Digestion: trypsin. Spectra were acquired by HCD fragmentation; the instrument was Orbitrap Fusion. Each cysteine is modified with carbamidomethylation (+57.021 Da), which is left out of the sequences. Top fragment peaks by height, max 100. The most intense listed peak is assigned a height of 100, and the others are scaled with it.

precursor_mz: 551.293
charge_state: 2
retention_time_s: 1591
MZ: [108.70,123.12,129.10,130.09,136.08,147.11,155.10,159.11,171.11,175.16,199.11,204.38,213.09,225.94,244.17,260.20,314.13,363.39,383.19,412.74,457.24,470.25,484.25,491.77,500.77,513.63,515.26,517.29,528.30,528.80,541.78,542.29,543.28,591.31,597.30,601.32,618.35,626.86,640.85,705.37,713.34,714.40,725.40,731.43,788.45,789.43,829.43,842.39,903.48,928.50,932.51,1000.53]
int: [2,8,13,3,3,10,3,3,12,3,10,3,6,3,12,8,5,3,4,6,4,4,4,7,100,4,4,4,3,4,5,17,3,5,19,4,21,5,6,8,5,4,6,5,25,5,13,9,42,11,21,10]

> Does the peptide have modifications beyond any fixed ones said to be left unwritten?
The answer is no.

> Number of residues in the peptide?
Peptide length = 10 residues.

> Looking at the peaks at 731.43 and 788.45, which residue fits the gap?
The gap equals 57.02 and corresponds to glycine (G), which has a residue mass of 57.02.

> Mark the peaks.
129.10: y1-H2O, 130.09: y1-NH3, 147.11: y1, 171.11: a2, 199.11: b2, 213.09: int. PD, 260.20: y2, 314.13: b3, 383.19: int. PDGL, 484.25: b5, 491.77: y9-H2O²⁺, 500.77: y9²⁺, 517.29: y4, 542.29: prec-H2O²⁺, 601.32: y5-NH3, 618.35: y5, 714.40: y6-NH3, 731.43: y6, 788.45: y7, 842.39: b8, 903.48: y8, 1000.53: y9

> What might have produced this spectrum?
TPDGLTQELK (confident, 99%)